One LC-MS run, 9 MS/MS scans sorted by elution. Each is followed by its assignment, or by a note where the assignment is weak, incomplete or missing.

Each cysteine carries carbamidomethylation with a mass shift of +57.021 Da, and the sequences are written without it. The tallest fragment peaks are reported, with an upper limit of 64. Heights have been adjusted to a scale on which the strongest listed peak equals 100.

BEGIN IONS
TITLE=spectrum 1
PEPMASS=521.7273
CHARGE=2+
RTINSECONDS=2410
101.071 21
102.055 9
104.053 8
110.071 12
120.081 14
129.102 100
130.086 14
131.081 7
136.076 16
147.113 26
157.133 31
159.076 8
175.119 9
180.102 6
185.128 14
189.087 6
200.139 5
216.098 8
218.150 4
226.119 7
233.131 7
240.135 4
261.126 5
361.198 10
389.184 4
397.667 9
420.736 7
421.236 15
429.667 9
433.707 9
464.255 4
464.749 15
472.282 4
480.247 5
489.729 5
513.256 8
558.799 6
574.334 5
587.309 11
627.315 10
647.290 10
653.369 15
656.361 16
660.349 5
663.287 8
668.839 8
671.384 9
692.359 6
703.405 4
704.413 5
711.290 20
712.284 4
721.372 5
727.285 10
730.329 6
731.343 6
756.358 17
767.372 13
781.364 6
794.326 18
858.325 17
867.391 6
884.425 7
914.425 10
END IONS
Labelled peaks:
- 104.05: immonium M
- 157.13: a(2)
- 175.12: y(1)
- 185.13: b(2)
- 389.18: b(4)
- 397.67: y(7)-CH4SO 2+
- 429.67: y(7) 2+
- 489.73: p-CH4SO 2+
- 647.29: y(6)-CH4SO
- 711.29: y(6)
- 794.33: y(7)-CH4SO
- 858.33: y(7)
Best hit: ALM(+15.99)GSNM(+15.99)MR
Reliability: tentative, 45%
Competing matches: ALM(+15.99)GSNMM(+15.99)R (tentative, 40%); ALMGSNM(+15.99)M(+15.99)R (doubtful, 10%)
Measured neutral mass: 1041.440 Da

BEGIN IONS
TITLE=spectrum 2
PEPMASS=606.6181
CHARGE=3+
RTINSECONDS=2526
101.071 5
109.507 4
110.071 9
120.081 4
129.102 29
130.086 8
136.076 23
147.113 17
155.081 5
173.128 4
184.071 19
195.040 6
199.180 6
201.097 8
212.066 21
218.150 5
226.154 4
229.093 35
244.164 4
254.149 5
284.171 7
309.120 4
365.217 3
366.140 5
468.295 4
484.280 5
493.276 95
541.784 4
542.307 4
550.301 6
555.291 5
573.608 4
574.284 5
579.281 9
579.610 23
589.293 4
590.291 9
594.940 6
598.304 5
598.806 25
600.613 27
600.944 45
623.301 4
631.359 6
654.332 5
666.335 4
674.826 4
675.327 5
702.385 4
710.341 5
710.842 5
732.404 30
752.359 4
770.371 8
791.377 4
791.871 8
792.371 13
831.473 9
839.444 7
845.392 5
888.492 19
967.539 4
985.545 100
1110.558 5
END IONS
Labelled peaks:
- 101.07: a(1)
- 120.08: immonium F
- 129.10: y(1)-H2O
- 130.09: y(1)-NH3
- 147.11: y(1)
- 218.15: y(2)
- 365.22: y(3)
- 600.61: p-H2O 3+
- 600.94: p-NH3 3+
- 623.30: y(5)
- 666.34: y(11) 2+
- 752.36: y(13) 2+
- 770.37: y(6)
- 845.39: y(15) 2+
Best hit: QGEGDKGTM(+15.99)KFEEFAK
Reliability: confident, 98%
Error: +1.3 ppm | Intensity explained: 21% | Bonds covered: 8 of 15 | Measured neutral mass: 1816.832 Da
Likely co-fragmented peptide: NNPGVTYALHK [z=2] - b(2) 229.09, y(2) 284.17, y(4) 468.30, y(5) 631.36, y(6) 732.40, y(7) 831.47, y(8) 888.49, y(9) 985.55

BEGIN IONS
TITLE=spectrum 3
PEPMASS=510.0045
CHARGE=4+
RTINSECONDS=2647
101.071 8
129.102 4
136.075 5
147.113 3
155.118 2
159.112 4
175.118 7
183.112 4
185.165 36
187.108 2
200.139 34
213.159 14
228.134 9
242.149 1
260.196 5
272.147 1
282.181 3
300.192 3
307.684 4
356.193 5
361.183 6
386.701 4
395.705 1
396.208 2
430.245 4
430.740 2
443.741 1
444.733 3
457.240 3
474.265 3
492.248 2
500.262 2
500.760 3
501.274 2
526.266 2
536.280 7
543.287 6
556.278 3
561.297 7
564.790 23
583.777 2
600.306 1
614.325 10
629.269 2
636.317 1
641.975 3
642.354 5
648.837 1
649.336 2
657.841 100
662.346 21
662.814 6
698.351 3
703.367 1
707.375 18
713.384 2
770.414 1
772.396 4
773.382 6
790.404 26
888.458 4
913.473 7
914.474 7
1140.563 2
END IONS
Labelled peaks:
- 129.10: y(1)-H2O
- 136.08: immonium Y
- 147.11: y(1)
- 260.20: y(2)
- 272.15: b(5) 2+
- 396.21: y(7) 2+
- 444.73: y(8) 2+
- 526.27: y(9) 2+
- 543.29: b(5)
- 583.78: y(10) 2+
- 641.98: y(18) 3+
- 642.35: b(6)
- 662.81: y(12) 2+
- 770.41: b(8)
- 888.46: y(8)
Best hit: ITRGDVAGTDYPKACGDLK
Reliability: fairly confident, 90%
Error: -5.3 ppm | Intensity explained: 11% | Bonds covered: 11 of 18 | Measured neutral mass: 2035.989 Da
Likely co-fragmented peptide: NLQTSLGER [z=2] - y(1) 175.12, b(2) 228.13, b(3) 356.19, y(3) 361.18, b(4) 457.24, y(4) 474.27, y(5) 561.30, y(6) 662.35, y(7) 790.40

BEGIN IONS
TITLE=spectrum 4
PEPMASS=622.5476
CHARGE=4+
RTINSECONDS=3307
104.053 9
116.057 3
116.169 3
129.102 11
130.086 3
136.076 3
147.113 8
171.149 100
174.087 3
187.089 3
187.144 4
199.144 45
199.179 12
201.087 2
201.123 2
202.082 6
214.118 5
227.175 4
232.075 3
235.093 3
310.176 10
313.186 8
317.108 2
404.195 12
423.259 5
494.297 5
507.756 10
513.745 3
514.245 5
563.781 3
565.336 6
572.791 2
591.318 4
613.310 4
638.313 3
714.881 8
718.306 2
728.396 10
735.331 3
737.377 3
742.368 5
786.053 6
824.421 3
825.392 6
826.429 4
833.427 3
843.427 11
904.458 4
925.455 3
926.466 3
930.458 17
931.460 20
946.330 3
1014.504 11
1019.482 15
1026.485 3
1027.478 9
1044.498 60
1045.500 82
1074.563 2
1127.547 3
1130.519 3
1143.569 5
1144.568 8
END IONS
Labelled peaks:
- 104.05: immonium M
- 129.10: y(1)-H2O
- 130.09: y(1)-NH3
- 147.11: y(1)
- 235.09: a(2)
- 714.88: y(12) 2+
- 742.37: y(19) 3+
- 786.05: y(20) 3+
- 904.46: y(7)
- 946.33: b(8)
- 1074.56: y(9)
Best hit: MMDTHDTNLPEKAVELEEEKK
Reliability: fairly confident, 90%
Error: -2.2 ppm | Intensity explained: 10% | Bonds covered: 7 of 20 | Measured neutral mass: 2486.161 Da
Likely co-fragmented peptide: VVNSDYAAIYK [z=2] - b(2) 199.14, y(2) 310.18, b(3) 313.19, y(3) 423.26, y(4) 494.30, y(5) 565.34, y(6) 728.40, y(7) 843.43, y(8) 930.46, y(9) 1044.50, y(10) 1143.57

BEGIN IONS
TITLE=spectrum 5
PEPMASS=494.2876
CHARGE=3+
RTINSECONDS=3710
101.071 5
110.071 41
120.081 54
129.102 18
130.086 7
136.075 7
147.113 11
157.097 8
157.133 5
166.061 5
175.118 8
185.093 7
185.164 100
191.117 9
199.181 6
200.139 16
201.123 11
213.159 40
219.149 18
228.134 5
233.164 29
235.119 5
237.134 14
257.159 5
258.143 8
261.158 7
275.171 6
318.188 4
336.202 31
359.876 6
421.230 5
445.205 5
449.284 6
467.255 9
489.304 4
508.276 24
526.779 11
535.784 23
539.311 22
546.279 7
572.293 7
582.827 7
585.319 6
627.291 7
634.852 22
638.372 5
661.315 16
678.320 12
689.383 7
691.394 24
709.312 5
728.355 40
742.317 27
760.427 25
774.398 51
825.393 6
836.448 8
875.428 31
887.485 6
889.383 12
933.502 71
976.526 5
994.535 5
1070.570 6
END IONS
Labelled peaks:
- 101.07: immonium Q
- 110.07: immonium H
- 120.08: immonium F
- 129.10: y(1)-H2O
- 130.09: y(1)-NH3
- 147.11: y(1)
- 185.16: a(2)
- 213.16: b(2)
- 235.12: HP internal
- 237.13: VH internal
- 257.16: y(2)-H2O
- 258.14: y(2)-NH3
- 275.17: y(2)
- 336.20: VVH internal
- 445.21: PFAE internal
- 449.28: LVVH internal
- 467.26: y(8) 2+
- 489.30: y(4)
- 526.78: y(9)-H2O 2+
- 535.78: y(9) 2+
- 585.32: y(10) 2+
- 634.85: y(11) 2+
- 689.38: y(6)
- 691.39: y(12) 2+
- 836.45: y(7)
- 933.50: y(8)
- 1070.57: y(9)
Best hit: VLVVHPFAETIQK
Reliability: confident, 99%
Error: -2.7 ppm | Intensity explained: 53% | Bonds covered: 10 of 12 | Measured neutral mass: 1479.841 Da

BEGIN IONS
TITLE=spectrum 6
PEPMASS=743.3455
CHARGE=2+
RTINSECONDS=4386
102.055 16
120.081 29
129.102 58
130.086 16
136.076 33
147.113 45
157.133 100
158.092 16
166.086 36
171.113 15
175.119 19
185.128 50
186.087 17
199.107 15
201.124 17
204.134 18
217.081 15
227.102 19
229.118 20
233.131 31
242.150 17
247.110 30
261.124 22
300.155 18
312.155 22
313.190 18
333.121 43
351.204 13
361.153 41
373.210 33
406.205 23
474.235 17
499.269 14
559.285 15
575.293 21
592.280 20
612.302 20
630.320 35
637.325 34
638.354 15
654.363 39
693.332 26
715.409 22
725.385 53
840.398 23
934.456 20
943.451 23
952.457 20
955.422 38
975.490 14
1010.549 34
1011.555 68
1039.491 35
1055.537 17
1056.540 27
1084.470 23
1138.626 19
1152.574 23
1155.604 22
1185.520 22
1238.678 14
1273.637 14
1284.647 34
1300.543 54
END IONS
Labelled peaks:
- 129.10: y(1)-H2O
- 130.09: y(1)-NH3
- 147.11: y(1)
- 934.46: y(8)-H2O
- 952.46: y(8)
- 975.49: y(9)-CH4SO
- 1039.49: y(9)
- 1152.57: y(10)
Best hit: DAM(+15.99)LSNM(+15.99)ACSLIK
Reliability: fairly confident, 90%
Error: +6.1 ppm | Intensity explained: 13% | Bonds covered: 4 of 12 | Measured neutral mass: 1484.676 Da
Likely co-fragmented peptide: AIDTEDFTWGSSR [z=2] - y(1) 175.12, b(2) 185.13, b(3) 300.16, y(4) 406.21, y(5) 592.28, y(6) 693.33, y(7) 840.40, y(8) 955.42, y(9) 1084.47, y(10) 1185.52, y(11) 1300.54

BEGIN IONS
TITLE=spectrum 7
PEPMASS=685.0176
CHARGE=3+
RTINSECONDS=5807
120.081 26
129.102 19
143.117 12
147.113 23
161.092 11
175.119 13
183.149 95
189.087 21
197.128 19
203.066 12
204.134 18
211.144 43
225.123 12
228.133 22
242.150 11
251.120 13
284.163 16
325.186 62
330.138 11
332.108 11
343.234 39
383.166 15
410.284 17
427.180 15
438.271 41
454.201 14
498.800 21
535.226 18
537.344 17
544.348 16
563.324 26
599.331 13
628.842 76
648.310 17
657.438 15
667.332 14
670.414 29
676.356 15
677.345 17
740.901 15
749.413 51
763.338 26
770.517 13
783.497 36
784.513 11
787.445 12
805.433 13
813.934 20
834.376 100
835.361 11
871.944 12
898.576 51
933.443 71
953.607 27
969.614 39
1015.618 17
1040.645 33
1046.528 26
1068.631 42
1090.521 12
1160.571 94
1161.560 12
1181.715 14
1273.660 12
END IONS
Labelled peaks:
- 175.12: y(1)
- 197.13: a(2)
- 225.12: b(2)
- 284.16: a(3)
- 427.18: b(4)
- 498.80: y(9) 2+
- 563.32: y(10) 2+
- 628.84: y(11) 2+
- 740.90: y(13)-NH3 2+
- 749.41: y(13) 2+
- 813.93: y(14) 2+
Best hit: (-17.03)-QLSDEQLMEAGVRPDLIR
Reliability: fairly confident, 90%
Error: -0.0 ppm | Intensity explained: 17% | Bonds covered: 7 of 17 | Measured neutral mass: 2052.031 Da
Likely co-fragmented peptide: STIDGLILDVPVK [z=2] - y(1) 147.11, b(2) 189.09, y(3) 343.23, y(6) 670.41, y(7) 783.50, y(9) 953.61, y(10) 1068.63, y(11) 1181.72

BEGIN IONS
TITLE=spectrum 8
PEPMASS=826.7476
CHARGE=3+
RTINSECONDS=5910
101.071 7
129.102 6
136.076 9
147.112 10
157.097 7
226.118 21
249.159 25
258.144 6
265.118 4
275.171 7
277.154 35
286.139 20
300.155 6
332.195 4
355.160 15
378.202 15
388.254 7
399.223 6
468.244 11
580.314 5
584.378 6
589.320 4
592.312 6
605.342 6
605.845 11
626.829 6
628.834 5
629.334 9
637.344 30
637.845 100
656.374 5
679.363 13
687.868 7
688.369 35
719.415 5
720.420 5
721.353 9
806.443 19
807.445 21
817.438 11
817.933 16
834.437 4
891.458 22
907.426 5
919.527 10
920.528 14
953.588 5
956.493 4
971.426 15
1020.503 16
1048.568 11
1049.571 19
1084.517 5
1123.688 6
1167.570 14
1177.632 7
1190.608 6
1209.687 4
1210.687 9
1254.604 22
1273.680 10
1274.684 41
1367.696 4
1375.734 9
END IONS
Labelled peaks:
- 136.08: immonium Y
- 907.43: y(9)-CH4SO
- 971.43: y(9)
- 1049.57: b(11)-H2O
- 1084.52: y(10)
Best hit: LGIPTALTNDANAAAIGEM(+15.99)TYGAAR
Reliability: tentative, 60%
Measured neutral mass: 2477.221 Da
Likely co-fragmented peptide: VGELSFEGLELM(+15.99)NAK [z=2] - y(1) 147.11, b(2) 157.10, b(3) 286.14, y(3) 332.20, b(4) 399.22, y(5) 592.31, y(6) 721.35, y(7) 834.44, y(8) 891.46, y(9) 1020.50, y(10) 1167.57, y(11) 1254.60, y(12) 1367.70

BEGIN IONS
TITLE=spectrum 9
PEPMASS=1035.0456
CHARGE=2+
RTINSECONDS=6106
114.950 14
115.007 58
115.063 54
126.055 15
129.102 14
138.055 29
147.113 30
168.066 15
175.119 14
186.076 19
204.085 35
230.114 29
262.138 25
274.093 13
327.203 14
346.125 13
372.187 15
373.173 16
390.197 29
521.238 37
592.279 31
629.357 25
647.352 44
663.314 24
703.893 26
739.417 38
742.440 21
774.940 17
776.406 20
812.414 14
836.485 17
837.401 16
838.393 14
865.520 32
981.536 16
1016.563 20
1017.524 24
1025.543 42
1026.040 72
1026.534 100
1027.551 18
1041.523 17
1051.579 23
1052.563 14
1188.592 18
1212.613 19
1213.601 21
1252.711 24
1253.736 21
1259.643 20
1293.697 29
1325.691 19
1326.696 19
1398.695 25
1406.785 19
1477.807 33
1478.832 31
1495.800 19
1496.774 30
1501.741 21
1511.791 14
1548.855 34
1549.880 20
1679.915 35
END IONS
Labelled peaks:
- 129.10: y(1)-H2O
- 147.11: y(1)
- 262.14: y(2)
- 372.19: y(3)-H2O
- 373.17: y(3)-NH3
- 390.20: y(3)
- 521.24: y(4)
- 592.28: y(5)
- 647.35: b(11) 2+
- 663.31: y(6)
- 703.89: b(12) 2+
- 739.42: b(13) 2+
- 774.94: b(14) 2+
- 776.41: y(7)
- 836.49: b(7)
- 1026.04: p-H2O 2+
- 1026.53: p-NH3 2+
- 1051.58: b(9)
- 1293.70: b(11)
- 1406.79: b(12)
- 1477.81: b(13)
- 1548.86: b(14)
- 1679.92: b(15)
Best hit: RPMPQLISQIELAAMQDK
Reliability: confident, 99%
Error: -2.1 ppm | Intensity explained: 44% | Bonds covered: 9 of 17 | Measured neutral mass: 2068.077 Da

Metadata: The study asks how gut Bacteroides and Parabacteroides hosts adapt to persistent phage infection (crAss-like and other phages), allowing phage and host to coexist. Four phage-host pairs were serially co-cultured with phage, or without phage as controls, for 5 days in FAB medium, with 4 biological replicates each. Cell pellets and culture supernatants were collected at mid-log phase on day 5 for proteomics. Proteolysis: trypsin. Acquisition details: instrument Orbitrap Exploris 480, fragmentation HCD.